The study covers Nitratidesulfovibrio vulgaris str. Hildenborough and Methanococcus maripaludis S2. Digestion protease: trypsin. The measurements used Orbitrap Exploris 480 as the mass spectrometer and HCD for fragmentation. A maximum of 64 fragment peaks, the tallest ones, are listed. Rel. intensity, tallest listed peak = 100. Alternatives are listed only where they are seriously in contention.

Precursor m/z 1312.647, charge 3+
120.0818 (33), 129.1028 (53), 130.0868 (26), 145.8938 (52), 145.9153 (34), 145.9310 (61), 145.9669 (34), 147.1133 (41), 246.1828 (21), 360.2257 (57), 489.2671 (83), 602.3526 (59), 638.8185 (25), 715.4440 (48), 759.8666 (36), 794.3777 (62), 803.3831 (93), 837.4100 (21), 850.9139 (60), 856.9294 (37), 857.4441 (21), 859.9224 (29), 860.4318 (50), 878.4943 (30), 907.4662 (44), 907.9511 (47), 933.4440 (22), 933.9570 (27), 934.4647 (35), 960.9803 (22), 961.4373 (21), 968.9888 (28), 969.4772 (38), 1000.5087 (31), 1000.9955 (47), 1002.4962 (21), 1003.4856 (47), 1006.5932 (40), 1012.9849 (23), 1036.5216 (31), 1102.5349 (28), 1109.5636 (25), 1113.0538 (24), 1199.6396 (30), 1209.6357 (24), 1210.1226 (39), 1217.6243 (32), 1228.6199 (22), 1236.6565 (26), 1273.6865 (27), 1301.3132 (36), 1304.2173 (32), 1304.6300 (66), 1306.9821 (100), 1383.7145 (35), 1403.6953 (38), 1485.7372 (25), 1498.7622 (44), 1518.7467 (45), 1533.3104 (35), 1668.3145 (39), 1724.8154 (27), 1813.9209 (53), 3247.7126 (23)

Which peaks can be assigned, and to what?
120.0818 is immonium F; 129.1028 is y1-H2O; 130.0868 is y1-NH3; 147.1133 is y1; 246.1828 is y2; 360.2257 is y3; 489.2671 is y4; 602.3526 is y5; 715.4440 is y6; 759.8666 is b14²⁺; 794.3777 is b15-H2O²⁺; 803.3831 is b15²⁺; 850.9139 is b16-H2O²⁺; 856.9294 is y14²⁺; 859.9224 is b16²⁺; 860.4318 is b16²⁺ iso1; 878.4943 is y7; 907.4662 is y15²⁺; 933.4440 is b17²⁺; 968.9888 is b18²⁺; 1000.5087 is y17²⁺; 1003.4856 is b19-H2O²⁺; 1006.5932 is y8; 1109.5636 is y19²⁺; 1209.6357 is y21²⁺; 1236.6565 is y10; 1304.6300 is b12; 1306.9821 is precursor-NH3³⁺; 1383.7145 is y11; 1403.6953 is b13; 1518.7467 is b14; 1813.9209 is y15

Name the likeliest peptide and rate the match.
TGENNGAIDRYIVDSLFASVTNTNFDDKYLIENVK
Match confidence: high, 99%

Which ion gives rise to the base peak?
m/z 1306.9821: precursor-NH3³⁺, the whole peptide after loss of ammonia.